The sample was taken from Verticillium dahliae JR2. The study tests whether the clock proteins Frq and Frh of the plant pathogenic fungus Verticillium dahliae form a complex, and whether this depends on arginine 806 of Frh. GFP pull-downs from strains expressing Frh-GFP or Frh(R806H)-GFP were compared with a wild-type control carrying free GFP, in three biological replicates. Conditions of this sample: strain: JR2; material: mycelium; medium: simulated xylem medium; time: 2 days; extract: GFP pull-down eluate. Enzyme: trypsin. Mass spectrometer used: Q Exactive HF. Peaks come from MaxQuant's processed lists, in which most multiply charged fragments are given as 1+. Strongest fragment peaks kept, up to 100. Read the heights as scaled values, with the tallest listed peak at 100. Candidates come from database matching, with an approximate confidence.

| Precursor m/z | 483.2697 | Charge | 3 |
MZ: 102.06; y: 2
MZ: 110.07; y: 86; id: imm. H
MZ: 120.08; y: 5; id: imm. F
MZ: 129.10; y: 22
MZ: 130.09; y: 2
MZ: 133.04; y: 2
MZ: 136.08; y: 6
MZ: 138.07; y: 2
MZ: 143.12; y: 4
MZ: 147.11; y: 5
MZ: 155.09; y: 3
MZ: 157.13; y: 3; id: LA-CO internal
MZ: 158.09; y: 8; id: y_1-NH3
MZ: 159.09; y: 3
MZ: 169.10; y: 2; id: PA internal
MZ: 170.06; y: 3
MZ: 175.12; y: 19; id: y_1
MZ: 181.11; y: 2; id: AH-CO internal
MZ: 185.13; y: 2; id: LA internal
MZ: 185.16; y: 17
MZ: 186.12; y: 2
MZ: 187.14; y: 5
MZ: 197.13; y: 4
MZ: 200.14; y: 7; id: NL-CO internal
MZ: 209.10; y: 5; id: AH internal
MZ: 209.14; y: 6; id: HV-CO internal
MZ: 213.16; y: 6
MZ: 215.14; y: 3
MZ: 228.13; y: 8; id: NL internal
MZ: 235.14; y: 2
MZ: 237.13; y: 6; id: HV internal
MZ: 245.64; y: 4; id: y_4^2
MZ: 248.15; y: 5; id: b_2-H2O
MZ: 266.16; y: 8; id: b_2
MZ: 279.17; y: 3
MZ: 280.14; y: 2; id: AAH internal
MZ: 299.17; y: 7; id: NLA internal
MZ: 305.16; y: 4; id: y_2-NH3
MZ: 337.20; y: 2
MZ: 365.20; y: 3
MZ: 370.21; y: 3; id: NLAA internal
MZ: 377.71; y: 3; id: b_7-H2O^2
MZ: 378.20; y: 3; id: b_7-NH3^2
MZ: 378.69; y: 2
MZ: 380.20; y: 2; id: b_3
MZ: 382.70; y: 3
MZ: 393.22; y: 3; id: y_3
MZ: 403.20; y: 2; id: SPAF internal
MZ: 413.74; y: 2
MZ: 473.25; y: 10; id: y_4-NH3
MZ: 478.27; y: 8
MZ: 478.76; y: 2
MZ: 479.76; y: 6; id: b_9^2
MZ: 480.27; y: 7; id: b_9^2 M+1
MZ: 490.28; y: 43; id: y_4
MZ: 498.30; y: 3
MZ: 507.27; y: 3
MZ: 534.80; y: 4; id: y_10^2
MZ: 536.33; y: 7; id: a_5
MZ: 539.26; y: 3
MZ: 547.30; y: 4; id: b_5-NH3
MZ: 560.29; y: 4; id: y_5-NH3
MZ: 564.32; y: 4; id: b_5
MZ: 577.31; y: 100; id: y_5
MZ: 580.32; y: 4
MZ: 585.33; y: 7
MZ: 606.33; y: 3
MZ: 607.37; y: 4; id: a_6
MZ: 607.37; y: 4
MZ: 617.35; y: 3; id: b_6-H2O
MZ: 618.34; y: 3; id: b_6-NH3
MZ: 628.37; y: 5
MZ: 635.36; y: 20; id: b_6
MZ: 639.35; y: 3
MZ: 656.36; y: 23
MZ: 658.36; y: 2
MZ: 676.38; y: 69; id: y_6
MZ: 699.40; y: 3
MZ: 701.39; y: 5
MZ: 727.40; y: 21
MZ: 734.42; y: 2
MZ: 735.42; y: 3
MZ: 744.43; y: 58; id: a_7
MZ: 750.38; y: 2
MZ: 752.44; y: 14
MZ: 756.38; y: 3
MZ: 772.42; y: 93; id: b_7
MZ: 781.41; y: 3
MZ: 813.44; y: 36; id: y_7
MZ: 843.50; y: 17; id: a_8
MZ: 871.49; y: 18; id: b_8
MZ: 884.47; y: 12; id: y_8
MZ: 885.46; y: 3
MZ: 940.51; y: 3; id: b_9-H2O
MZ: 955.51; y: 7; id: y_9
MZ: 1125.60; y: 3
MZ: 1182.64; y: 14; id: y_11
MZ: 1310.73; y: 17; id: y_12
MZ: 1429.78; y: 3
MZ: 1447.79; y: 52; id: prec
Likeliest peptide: HKNLAAHVSPAFR, 99%
Modifications: none
Calculated monoisotopic mass: 1446.7844 Da
Error: +2.0 ppm
Bond coverage: 11 of 12
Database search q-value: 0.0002
From protein: Small ribosomal subunit protein uS17 N-terminal domain-containing protein (BJF96_g4375, A0A2J8F4N5)
Residues: 108-120
Neutral mass: 1446.787 Da
Stretches of unproven order: A11-F12